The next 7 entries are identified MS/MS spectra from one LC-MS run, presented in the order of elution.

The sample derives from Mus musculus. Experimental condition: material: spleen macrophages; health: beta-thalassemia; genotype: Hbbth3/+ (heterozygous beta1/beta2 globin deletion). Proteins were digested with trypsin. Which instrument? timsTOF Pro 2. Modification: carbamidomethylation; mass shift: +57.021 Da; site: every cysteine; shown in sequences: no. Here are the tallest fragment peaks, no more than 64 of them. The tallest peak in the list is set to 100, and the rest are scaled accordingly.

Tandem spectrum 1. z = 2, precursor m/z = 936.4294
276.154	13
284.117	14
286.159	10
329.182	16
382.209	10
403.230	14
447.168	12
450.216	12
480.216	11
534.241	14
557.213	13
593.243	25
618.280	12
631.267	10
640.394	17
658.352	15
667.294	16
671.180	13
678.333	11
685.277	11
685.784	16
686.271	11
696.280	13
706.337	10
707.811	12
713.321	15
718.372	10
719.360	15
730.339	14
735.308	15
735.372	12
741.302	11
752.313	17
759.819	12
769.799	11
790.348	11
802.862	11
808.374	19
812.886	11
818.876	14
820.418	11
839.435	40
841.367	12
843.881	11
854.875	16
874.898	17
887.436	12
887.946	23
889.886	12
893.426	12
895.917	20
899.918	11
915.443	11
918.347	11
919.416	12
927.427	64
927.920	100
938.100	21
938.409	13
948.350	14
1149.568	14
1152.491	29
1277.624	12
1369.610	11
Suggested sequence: QGAGLNM[+15.9949]GVHNALDSDEK
P(correct): 90%
Assigned peaks:
276.154	13	y2
284.117	14	?
286.159	10	?
329.182	16	?
382.209	10	?
403.230	14	?
447.168	12	?
450.216	12	?
480.216	11	?
534.241	14	?
557.213	13	?
593.243	25	y5
618.280	12	?
631.267	10	?
640.394	17	?
658.352	15	?
667.294	16	?
671.180	13	?
678.333	11	?
685.277	11	?
685.784	16	?
686.271	11	?
696.280	13	?
706.337	10	y6
707.811	12	?
713.321	15	?
718.372	10	?
719.360	15	?
730.339	14	?
735.308	15	?
735.372	12	?
741.302	11	?
752.313	17	?
759.819	12	?
769.799	11	?
790.348	11	b16-NH3++
802.862	11	?
808.374	19	y15++
812.886	11	?
818.876	14	?
820.418	11	?
839.435	40	?
841.367	12	?
843.881	11	y16++
854.875	16	b17-NH3++
874.898	17	?
887.436	12	?
887.946	23	?
889.886	12	?
893.426	12	?
895.917	20	?
899.918	11	?
915.443	11	?
918.347	11	?
919.416	12	?
927.427	64	prec-H2O++
927.920	100	prec-NH3++
938.100	21	?
938.409	13	?
948.350	14	?
1149.568	14	?
1152.491	29	?
1277.624	12	?
1369.610	11	?

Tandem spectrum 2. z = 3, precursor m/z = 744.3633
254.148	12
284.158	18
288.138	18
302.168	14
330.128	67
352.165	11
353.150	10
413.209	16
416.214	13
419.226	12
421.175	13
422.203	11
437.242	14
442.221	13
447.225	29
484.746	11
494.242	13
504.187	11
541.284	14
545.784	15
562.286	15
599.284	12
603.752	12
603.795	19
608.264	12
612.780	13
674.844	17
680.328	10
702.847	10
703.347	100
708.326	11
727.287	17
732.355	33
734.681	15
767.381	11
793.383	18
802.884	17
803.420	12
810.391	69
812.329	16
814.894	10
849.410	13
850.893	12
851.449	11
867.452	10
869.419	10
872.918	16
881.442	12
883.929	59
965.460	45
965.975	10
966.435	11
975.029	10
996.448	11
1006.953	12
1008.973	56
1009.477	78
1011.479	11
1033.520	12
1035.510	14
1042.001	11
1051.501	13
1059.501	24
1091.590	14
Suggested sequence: ITSYFSQGPQTCRPQAPHR
P(correct): 90%
Assigned peaks:
254.148	12	?
284.158	18	b3-H2O
288.138	18	?
302.168	14	b3
330.128	67	?
352.165	11	?
353.150	10	?
413.209	16	?
416.214	13	?
419.226	12	?
421.175	13	?
422.203	11	?
437.242	14	?
442.221	13	?
447.225	29	b4-H2O
484.746	11	?
494.242	13	?
504.187	11	?
541.284	14	?
545.784	15	?
562.286	15	?
599.284	12	?
603.752	12	?
603.795	19	?
608.264	12	?
612.780	13	?
674.844	17	?
680.328	10	?
702.847	10	y12++
703.347	100	?
708.326	11	?
727.287	17	?
732.355	33	?
734.681	15	?
767.381	11	?
793.383	18	?
802.884	17	?
803.420	12	?
810.391	69	y14++
812.329	16	?
814.894	10	?
849.410	13	?
850.893	12	?
851.449	11	?
867.452	10	?
869.419	10	?
872.918	16	?
881.442	12	?
883.929	59	y15++
965.460	45	y16++
965.975	10	?
966.435	11	?
975.029	10	?
996.448	11	?
1006.953	12	?
1008.973	56	y17++
1009.477	78	y17++ 13C
1011.479	11	?
1033.520	12	?
1035.510	14	?
1042.001	11	?
1051.501	13	?
1059.501	24	y18++
1091.590	14	?

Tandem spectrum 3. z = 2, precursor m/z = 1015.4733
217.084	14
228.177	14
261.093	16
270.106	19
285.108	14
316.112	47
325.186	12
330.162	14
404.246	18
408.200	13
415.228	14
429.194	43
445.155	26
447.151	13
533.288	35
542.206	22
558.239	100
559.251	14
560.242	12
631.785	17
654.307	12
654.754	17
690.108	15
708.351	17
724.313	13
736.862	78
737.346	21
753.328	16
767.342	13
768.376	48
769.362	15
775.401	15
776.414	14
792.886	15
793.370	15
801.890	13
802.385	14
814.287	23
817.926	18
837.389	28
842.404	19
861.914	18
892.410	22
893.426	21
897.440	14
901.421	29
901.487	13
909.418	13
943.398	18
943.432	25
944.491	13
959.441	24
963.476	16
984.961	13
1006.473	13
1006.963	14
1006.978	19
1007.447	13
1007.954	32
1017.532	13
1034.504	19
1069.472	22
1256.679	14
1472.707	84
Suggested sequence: IDEAEPLNDEELEEKEK
P(correct): 90%
Assigned peaks:
217.084	14	?
228.177	14	?
261.093	16	?
270.106	19	?
285.108	14	?
316.112	47	int DEA
325.186	12	int PLN
330.162	14	a3
404.246	18	y3
408.200	13	?
415.228	14	?
429.194	43	b4
445.155	26	int DEAE
447.151	13	?
533.288	35	y4
542.206	22	?
558.239	100	b5
559.251	14	?
560.242	12	?
631.785	17	y10++
654.307	12	?
654.754	17	?
690.108	15	?
708.351	17	?
724.313	13	?
736.862	78	y12++
737.346	21	?
753.328	16	?
767.342	13	?
768.376	48	b7
769.362	15	?
775.401	15	?
776.414	14	?
792.886	15	?
793.370	15	?
801.890	13	?
802.385	14	?
814.287	23	?
817.926	18	?
837.389	28	?
842.404	19	?
861.914	18	?
892.410	22	y15-H2O++
893.426	21	?
897.440	14	?
901.421	29	y15++
901.487	13	?
909.418	13	?
943.398	18	?
943.432	25	?
944.491	13	?
959.441	24	?
963.476	16	?
984.961	13	?
1006.473	13	prec-H2O++
1006.963	14	prec-NH3++
1006.978	19	prec-H2O++ 13C
1007.447	13	?
1007.954	32	?
1017.532	13	?
1034.504	19	?
1069.472	22	?
1256.679	14	?
1472.707	84	y12

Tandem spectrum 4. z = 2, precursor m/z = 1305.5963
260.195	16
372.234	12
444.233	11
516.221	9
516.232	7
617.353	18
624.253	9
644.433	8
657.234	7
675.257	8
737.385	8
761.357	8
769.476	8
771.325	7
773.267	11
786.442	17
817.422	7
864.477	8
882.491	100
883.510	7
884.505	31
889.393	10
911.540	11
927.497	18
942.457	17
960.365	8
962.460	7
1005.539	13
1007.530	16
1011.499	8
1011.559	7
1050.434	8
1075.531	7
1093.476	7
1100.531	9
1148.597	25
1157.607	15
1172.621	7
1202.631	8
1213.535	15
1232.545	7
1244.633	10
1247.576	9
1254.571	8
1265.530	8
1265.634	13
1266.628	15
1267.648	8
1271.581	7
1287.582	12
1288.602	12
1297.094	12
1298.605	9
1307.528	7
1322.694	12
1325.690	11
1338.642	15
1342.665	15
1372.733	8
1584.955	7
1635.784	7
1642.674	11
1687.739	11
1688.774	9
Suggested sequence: ALSEDSGQTSDSSTSSTSPPADIELK
P(correct): 90%
Assigned peaks:
260.195	16	y2
372.234	12	?
444.233	11	?
516.221	9	?
516.232	7	b5
617.353	18	y5
624.253	9	?
644.433	8	?
657.234	7	?
675.257	8	?
737.385	8	?
761.357	8	?
769.476	8	?
771.325	7	b8-NH3
773.267	11	?
786.442	17	?
817.422	7	?
864.477	8	y8-H2O
882.491	100	y8
883.510	7	?
884.505	31	?
889.393	10	b9
911.540	11	?
927.497	18	?
942.457	17	?
960.365	8	?
962.460	7	?
1005.539	13	?
1007.530	16	?
1011.499	8	?
1011.559	7	?
1050.434	8	?
1075.531	7	?
1093.476	7	?
1100.531	9	?
1148.597	25	?
1157.607	15	y11
1172.621	7	?
1202.631	8	?
1213.535	15	y24++
1232.545	7	?
1244.633	10	y12
1247.576	9	?
1254.571	8	?
1265.530	8	b13
1265.634	13	?
1266.628	15	?
1267.648	8	?
1271.581	7	?
1287.582	12	?
1288.602	12	?
1297.094	12	prec-NH3++
1298.605	9	?
1307.528	7	?
1322.694	12	?
1325.690	11	?
1338.642	15	?
1342.665	15	?
1372.733	8	?
1584.955	7	?
1635.784	7	?
1642.674	11	?
1687.739	11	?
1688.774	9	?

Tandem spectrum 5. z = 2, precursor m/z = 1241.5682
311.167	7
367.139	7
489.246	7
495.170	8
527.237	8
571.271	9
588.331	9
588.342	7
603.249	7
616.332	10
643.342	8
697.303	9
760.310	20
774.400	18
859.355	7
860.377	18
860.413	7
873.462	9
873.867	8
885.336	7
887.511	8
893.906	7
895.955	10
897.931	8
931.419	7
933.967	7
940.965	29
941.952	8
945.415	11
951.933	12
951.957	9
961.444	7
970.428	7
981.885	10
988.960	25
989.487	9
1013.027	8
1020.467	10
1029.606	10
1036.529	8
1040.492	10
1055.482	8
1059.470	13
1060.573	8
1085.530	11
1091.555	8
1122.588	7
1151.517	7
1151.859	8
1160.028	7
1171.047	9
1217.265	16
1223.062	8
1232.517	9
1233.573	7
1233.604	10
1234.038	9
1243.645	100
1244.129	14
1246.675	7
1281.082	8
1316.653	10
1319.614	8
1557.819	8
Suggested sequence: HIDCAYVYQNESEVGEAIQEK
P(correct): 90%
Assigned peaks:
311.167	7	?
367.139	7	?
489.246	7	?
495.170	8	?
527.237	8	?
571.271	9	?
588.331	9	y5
588.342	7	?
603.249	7	?
616.332	10	?
643.342	8	?
697.303	9	b11++
760.310	20	b6
774.400	18	y7
859.355	7	?
860.377	18	?
860.413	7	?
873.462	9	y8
873.867	8	?
885.336	7	?
887.511	8	?
893.906	7	?
895.955	10	?
897.931	8	?
931.419	7	?
933.967	7	?
940.965	29	?
941.952	8	?
945.415	11	?
951.933	12	?
951.957	9	?
961.444	7	?
970.428	7	?
981.885	10	?
988.960	25	?
989.487	9	?
1013.027	8	?
1020.467	10	?
1029.606	10	?
1036.529	8	?
1040.492	10	?
1055.482	8	?
1059.470	13	?
1060.573	8	?
1085.530	11	?
1091.555	8	?
1122.588	7	?
1151.517	7	?
1151.859	8	?
1160.028	7	?
1171.047	9	?
1217.265	16	?
1223.062	8	?
1232.517	9	?
1233.573	7	?
1233.604	10	?
1234.038	9	?
1243.645	100	?
1244.129	14	?
1246.675	7	?
1281.082	8	?
1316.653	10	?
1319.614	8	?
1557.819	8	?

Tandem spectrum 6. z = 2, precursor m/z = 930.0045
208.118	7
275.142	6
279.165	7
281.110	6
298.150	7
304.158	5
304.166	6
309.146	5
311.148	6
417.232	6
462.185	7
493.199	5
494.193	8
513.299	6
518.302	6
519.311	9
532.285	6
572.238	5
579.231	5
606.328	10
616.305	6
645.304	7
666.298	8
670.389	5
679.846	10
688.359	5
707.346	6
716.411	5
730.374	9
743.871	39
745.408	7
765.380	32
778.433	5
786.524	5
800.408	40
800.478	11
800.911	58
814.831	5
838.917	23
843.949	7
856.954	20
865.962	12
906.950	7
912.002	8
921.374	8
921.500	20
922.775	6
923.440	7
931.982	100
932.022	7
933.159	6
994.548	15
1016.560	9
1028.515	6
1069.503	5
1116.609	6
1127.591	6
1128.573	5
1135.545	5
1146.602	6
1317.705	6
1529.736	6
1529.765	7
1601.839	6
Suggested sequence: VVYRPEHISFEELLK
P(correct): 90%
Assigned peaks:
208.118	7	?
275.142	6	?
279.165	7	?
281.110	6	?
298.150	7	?
304.158	5	?
304.166	6	?
309.146	5	?
311.148	6	?
417.232	6	?
462.185	7	?
493.199	5	?
494.193	8	?
513.299	6	?
518.302	6	b4
519.311	9	?
532.285	6	b9-H2O++
572.238	5	?
579.231	5	?
606.328	10	?
616.305	6	?
645.304	7	?
666.298	8	?
670.389	5	?
679.846	10	?
688.359	5	?
707.346	6	?
716.411	5	?
730.374	9	?
743.871	39	b12++
745.408	7	?
765.380	32	?
778.433	5	y6
786.524	5	?
800.408	40	b13++
800.478	11	?
800.911	58	b13++ 13C
814.831	5	?
838.917	23	?
843.949	7	?
856.954	20	b14++
865.962	12	?
906.950	7	?
912.002	8	?
921.374	8	?
921.500	20	prec-NH3++
922.775	6	?
923.440	7	?
931.982	100	?
932.022	7	?
933.159	6	?
994.548	15	b8
1016.560	9	?
1028.515	6	?
1069.503	5	?
1116.609	6	?
1127.591	6	?
1128.573	5	?
1135.545	5	?
1146.602	6	?
1317.705	6	?
1529.736	6	?
1529.765	7	?
1601.839	6	?

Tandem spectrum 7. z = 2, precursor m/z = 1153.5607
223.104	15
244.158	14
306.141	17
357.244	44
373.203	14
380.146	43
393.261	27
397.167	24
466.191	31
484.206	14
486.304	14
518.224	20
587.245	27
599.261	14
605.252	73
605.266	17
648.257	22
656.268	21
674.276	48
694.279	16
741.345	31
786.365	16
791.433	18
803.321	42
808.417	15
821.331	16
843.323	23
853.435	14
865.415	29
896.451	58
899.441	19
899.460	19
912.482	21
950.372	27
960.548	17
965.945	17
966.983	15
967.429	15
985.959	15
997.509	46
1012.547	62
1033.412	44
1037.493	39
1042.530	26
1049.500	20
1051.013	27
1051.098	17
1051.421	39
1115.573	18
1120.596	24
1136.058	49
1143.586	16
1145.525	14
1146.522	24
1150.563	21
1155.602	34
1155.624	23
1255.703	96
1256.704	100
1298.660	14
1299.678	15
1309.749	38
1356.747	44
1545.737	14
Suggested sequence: [-17.0265]-QPPPDSSEETPPTTQNFIIPK
P(correct): 90%
Assigned peaks:
223.104	15	?
244.158	14	?
306.141	17	b3
357.244	44	y3
373.203	14	?
380.146	43	?
393.261	27	?
397.167	24	?
466.191	31	?
484.206	14	int PPDSS
486.304	14	?
518.224	20	b5
587.245	27	b6-H2O
599.261	14	?
605.252	73	b6
605.266	17	?
648.257	22	?
656.268	21	?
674.276	48	b7-H2O
694.279	16	?
741.345	31	?
786.365	16	?
791.433	18	?
803.321	42	b8-H2O
808.417	15	?
821.331	16	b8
843.323	23	?
853.435	14	?
865.415	29	?
896.451	58	?
899.441	19	?
899.460	19	?
912.482	21	?
950.372	27	b9
960.548	17	y8
965.945	17	?
966.983	15	?
967.429	15	?
985.959	15	?
997.509	46	?
1012.547	62	?
1033.412	44	b10-H2O
1037.493	39	?
1042.530	26	?
1049.500	20	?
1051.013	27	?
1051.098	17	?
1051.421	39	b10
1115.573	18	?
1120.596	24	?
1136.058	49	?
1143.586	16	?
1145.525	14	?
1146.522	24	?
1150.563	21	?
1155.602	34	?
1155.624	23	?
1255.703	96	y11
1256.704	100	y11 13C
1298.660	14	?
1299.678	15	?
1309.749	38	?
1356.747	44	y12
1545.737	14	?